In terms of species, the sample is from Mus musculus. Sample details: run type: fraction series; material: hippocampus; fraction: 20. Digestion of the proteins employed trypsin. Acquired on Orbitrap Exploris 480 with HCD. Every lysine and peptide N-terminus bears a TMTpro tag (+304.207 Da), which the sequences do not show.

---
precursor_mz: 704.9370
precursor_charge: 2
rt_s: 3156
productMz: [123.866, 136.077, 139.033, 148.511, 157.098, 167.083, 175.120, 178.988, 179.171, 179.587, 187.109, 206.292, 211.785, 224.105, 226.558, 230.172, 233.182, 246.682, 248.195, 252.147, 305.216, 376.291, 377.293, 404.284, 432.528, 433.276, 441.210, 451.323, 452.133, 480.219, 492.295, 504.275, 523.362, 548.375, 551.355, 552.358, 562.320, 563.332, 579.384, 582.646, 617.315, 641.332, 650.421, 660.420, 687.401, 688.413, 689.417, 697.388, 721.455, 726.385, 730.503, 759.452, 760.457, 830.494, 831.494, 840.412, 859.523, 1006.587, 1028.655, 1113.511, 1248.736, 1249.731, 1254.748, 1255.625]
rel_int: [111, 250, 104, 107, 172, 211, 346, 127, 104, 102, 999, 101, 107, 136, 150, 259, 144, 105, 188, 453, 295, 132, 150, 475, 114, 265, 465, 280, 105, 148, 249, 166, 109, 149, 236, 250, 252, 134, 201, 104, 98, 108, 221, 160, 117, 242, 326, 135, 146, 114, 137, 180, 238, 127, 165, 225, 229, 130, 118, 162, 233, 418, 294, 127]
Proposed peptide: VFHAAGAK, 99%
Formula: C53[13C]14H107N13[15N]4O15
Matched intensity: 22%
Bond coverage: 6 of 7
From protein: Dehydrogenase/reductase SDR family member 7B (Dhrs7b, Q99J47)
Location: 71-78
Neutral mass: 1407.859 Da
Ion assignments: y1 +K = 451.32; y3 +GA = 579.38; y4 +A = 650.42; y5 +A = 721.46; b1 +V = 404.28; b2 +F = 551.36; b3 +H = 688.41; b4 +A = 759.45; b5 +A = 830.49; a1 = 376.29; a2 = 523.36; a3 = 660.42; cleaved tag = 305.22